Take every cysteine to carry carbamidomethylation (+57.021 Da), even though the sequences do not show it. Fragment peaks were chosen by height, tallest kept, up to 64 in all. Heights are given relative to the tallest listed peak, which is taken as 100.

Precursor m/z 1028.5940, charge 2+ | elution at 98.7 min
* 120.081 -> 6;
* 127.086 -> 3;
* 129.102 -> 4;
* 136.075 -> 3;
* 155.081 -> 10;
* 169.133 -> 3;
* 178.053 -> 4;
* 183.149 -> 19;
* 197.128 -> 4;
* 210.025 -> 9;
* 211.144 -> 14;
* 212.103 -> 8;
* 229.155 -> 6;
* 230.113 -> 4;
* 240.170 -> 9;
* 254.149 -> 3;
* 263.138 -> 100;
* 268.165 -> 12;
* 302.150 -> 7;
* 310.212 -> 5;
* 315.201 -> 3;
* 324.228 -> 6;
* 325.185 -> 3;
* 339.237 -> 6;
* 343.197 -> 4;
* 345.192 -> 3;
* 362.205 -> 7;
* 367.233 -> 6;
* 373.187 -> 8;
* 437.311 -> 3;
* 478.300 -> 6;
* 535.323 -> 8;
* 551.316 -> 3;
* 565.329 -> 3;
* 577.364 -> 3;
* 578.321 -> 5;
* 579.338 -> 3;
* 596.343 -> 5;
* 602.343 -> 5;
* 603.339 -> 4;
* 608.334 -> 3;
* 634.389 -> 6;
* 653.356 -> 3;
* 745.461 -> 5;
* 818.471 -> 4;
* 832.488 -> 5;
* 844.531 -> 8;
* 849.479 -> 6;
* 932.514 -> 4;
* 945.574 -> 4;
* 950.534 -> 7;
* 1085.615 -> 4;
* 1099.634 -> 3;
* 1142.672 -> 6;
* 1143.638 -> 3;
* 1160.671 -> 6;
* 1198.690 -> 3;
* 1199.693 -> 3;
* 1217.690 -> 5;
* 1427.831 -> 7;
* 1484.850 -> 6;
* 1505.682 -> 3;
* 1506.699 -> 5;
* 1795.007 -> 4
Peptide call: GTAIGPVGPVTPIGPIGPIVPF, 0.99
Mods: none
Formula: C99H158N22O25
Theoretical neutral mass: 2055.1768 Da
Precursor error: -1.7 ppm
Share of listed intensity explained: 67%
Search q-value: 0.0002
Protein match: Ubiquilin-2 (UBQLN2, Q9UHD9)
Location: 486-507
Protein's organism: Homo sapiens
Order not fixed by the main ion series: G1-A3, G5-V7, P9-V10, P12-I13, P15-I16, P18-I19, P21-F22
Assignments:
263.138: y2
183.149: int. PI-CO
211.144: int. PI
268.165: int. IGP
155.081: int. GP
535.323: int. PIGPIG
212.103: b3-H2O
1427.831: b16
950.534: b11
362.205: y3
1142.672: b13-H2O
1160.671: b13
478.300: int. PIGPI
120.081: imm. F
1484.850: b17
849.479: b10
367.233: int. IGPV
1217.690: b14
310.212: int. PIV
596.343: b7
578.321: b7-H2O
230.113: b3
197.128: int. PV
343.197: b4
932.514: b11-H2O
127.086: int. GP-CO
315.201: a4
1199.693: b14-H2O
653.356: b8
254.149: int. GPV
325.185: b4-H2O
169.133: int. PV-CO
551.316: int. PVGPVT

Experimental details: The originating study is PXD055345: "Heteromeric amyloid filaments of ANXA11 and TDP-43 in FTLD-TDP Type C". Sample species: Homo sapiens. Recorded for this sample: material: prefrontal cortex, sarkosyl-insoluble filament extract; clinical group: FTLD-TDP type C; extract: sarkosyl-insoluble, chymotrypsin digest; fraction: 4. Protease: chymotrypsin. The fragmentation method was HCD, and the measurements were made on Q Exactive Plus.